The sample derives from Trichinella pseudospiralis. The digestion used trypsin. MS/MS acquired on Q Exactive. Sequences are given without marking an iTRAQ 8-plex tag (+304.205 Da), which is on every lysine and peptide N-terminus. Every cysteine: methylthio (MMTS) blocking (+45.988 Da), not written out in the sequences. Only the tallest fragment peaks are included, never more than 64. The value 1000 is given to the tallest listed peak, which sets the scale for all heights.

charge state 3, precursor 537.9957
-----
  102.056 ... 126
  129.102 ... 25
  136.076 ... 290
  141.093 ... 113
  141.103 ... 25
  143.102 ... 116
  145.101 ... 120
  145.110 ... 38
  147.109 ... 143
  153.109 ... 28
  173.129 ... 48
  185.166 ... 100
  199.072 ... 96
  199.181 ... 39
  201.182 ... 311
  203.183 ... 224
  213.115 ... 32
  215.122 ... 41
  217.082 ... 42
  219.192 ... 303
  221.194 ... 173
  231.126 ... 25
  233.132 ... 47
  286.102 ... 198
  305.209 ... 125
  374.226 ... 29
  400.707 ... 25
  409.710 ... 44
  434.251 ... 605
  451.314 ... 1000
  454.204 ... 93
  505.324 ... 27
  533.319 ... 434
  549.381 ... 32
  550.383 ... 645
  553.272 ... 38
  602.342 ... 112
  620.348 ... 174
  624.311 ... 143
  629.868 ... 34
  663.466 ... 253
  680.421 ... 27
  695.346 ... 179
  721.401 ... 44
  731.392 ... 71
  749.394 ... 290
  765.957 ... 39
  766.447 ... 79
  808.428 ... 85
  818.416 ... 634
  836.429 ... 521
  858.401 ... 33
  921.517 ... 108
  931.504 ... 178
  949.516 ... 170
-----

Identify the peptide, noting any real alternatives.
EVSESIIVK
Conf.: 0.99

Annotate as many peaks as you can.
451.314 -> y1 | 550.383 -> y2 | 818.416 -> b5-H2O | 434.251 -> b1 | 836.429 -> b5 | 533.319 -> b2 | 749.394 -> b4 | 663.466 -> y3 | 931.504 -> b6-H2O | 620.348 -> b3 | 949.516 -> b6 | 102.056 -> immonium E | 305.209 -> cleaved tag | 602.342 -> b3-H2O | 921.517 -> a6 | 808.428 -> a5 | 731.392 -> b4-H2O | 721.401 -> a4 | 217.082 -> internal SE | 505.324 -> a2

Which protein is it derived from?
Chymotrypsinogen B (Ctrb1, A0A0V1DVQ0), residues 334 to 342.

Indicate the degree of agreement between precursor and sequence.
By calculation the m/z is 537.9974, which means an error of -3.2 ppm.

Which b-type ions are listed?
b1, b2, b3, b4, b5 and b6.

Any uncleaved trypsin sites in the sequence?
The peptide contains none.